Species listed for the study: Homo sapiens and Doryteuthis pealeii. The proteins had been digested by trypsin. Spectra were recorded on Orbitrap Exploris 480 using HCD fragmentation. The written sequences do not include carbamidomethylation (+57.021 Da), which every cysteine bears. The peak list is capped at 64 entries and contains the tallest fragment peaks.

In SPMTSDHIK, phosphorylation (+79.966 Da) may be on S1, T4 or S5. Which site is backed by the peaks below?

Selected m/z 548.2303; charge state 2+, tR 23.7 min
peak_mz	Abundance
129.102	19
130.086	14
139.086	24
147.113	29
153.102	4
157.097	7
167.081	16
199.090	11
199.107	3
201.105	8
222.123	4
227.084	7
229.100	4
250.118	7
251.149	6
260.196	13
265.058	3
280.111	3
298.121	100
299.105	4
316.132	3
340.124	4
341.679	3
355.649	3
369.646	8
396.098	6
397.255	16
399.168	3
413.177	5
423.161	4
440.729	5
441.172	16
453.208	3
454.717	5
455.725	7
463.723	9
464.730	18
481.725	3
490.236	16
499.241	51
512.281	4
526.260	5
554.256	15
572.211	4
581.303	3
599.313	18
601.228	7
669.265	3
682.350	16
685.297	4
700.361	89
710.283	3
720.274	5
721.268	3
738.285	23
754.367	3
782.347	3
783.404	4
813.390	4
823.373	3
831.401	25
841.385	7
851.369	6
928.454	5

The modification sits at S1, so the peptide is S(ph)PMTSDHIK. S1 accounts for y(8) 2+ at 464.730, y(6) at 700.361 and y(7) at 831.401, which T4 cannot do. Localization to S1 is in line with y(5) at 599.313, y(6) at 700.361 and y(7) at 831.401; localization to S5 is not.

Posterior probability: 0.99
Peak identities: 129.102 [y(1)-H2O], 130.086 [y(1)-NH3], 147.113 [y(1)], 167.081 [b(2)-H3PO4], 201.105 [internal-PM-CO], 229.100 [internal-PM], 251.149 [internal-HI], 260.196 [y(2)], 265.058 [b(2)], 298.121 [b(3)-H3PO4], 340.124 [internal-SDH], 341.679 [y(6)-H2O 2+], 369.646 [b(7)-H3PO4 2+], 396.098 [b(3)], 397.255 [y(3)], 399.168 [b(4)-H3PO4], 441.172 [internal-TSDH], 453.208 [internal-SDHI], 455.725 [y(8)-H2O 2+], 464.730 [y(8) 2+], 499.241 [precursor-H3PO4 2+], 512.281 [y(4)], 581.303 [y(5)-H2O], 599.313 [y(5)], 601.228 [b(6)-H3PO4], 669.265 [internal-PMTSDH], 682.350 [y(6)-H2O], 700.361 [y(6)], 738.285 [b(7)-H3PO4], 813.390 [y(7)-H2O], 831.401 [y(7)], 851.369 [b(8)-H3PO4], 928.454 [y(8)]